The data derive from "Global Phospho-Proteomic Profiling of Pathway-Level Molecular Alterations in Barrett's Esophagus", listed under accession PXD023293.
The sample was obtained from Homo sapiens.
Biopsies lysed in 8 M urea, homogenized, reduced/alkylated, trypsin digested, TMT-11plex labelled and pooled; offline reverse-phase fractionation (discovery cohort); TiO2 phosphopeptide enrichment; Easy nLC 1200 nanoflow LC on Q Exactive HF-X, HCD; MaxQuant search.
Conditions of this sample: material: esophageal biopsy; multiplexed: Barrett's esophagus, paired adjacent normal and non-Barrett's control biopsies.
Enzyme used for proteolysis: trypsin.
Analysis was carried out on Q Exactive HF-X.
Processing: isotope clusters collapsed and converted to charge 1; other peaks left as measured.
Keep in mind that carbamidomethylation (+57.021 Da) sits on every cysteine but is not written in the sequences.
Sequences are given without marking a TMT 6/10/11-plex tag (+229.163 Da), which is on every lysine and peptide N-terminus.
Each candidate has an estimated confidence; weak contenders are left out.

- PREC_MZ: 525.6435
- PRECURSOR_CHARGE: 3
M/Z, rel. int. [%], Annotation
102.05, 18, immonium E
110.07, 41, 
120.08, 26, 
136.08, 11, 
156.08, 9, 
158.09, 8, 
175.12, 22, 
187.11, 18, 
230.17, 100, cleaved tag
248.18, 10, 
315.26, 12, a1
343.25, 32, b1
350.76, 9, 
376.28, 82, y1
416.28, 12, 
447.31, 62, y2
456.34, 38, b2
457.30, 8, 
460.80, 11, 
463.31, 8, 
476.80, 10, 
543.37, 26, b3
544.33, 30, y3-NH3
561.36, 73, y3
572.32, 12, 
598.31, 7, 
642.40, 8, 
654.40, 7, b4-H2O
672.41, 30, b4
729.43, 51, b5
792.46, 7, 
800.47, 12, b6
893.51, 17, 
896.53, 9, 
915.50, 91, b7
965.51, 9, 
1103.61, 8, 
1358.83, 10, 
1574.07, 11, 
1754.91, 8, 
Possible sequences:
1) LLSEGADVNAK [high]
Precursor mass error: +0.4 ppm; Share of listed intensity explained: 68%; Backbone bonds with an ion: 10 of 10; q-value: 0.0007; Protein match: Mitochondrial disaggregase (CLPB, Q9H078); Taxon: Homo sapiens; Neutral mass: 1573.909 Da; Order not fixed by the main ion series: none